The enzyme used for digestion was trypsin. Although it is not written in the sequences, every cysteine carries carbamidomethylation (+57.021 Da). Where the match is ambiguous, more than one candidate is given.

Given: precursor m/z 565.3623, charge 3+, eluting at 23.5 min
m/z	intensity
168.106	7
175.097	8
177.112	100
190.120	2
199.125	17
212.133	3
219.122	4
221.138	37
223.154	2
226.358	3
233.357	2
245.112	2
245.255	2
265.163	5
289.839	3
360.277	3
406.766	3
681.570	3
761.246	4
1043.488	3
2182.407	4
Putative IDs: unidentified